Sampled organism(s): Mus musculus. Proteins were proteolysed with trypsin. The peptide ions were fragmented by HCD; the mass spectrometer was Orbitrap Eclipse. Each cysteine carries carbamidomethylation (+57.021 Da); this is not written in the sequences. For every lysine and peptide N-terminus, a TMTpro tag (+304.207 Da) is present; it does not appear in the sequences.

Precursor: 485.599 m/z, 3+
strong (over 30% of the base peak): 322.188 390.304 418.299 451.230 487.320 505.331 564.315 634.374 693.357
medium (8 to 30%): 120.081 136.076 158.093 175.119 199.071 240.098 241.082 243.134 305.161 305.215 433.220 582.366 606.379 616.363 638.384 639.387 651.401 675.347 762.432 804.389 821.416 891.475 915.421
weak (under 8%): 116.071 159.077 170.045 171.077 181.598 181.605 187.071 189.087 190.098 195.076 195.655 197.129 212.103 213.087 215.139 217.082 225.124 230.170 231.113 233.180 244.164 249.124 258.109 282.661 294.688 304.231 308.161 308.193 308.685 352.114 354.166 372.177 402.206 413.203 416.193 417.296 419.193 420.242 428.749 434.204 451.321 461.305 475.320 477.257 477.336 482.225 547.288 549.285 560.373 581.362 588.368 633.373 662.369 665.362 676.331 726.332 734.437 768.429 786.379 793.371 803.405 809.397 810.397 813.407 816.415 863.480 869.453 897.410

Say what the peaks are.
175.119 y1 +R, 322.188 y2 +F, 451.230 y3 +E, 564.315 y4 +L, 282.661 y4 2+, 693.357 y5 +E, 821.416 y6 +Q, 418.299 b1 +L, 505.331 b2 +S, 634.374 b3 +E, 762.432 b4 +Q, 891.475 b5 +E, 158.093 y1-NH3, 305.161 y2-NH3, 433.220 y3-H2O, 434.204 y3-NH3, 547.288 y4-NH3, 675.347 y5-H2O, 676.331 y5-NH3, 803.405 y6-H2O, 804.389 y6-NH3, 402.206 y6-H2O 2+, 487.320 b2-H2O, 616.363 b3-H2O, 390.304 a1, 477.336 a2, 606.379 a3, 734.437 a4, 863.480 a5, 189.087 SE-CO internal, 199.071 SE-H2O internal, 215.139 EL-CO internal, 217.082 SE internal, 225.124 EL-H2O internal, 240.098 EQ-H2O internal, 243.134 EL internal, 258.109 EQ internal, 354.166 ELE-H2O internal, 372.177 ELE internal, 120.081 F immonium, 305.215 cleaved tag

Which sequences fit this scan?
LSEQELEFR (confidence 99%)

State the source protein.
MICOS complex subunit Mic60 (Immt, Q8CAQ8), residues 516 to 524.

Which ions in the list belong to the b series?
b1, b2, b3, b4 and b5.

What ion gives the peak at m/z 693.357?
The ion observed at m/z 693.357 is y5. It represents the last 5 residues (ELEFR), charge 1+.

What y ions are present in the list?
y1, y2, y3, y4, y5 and y6.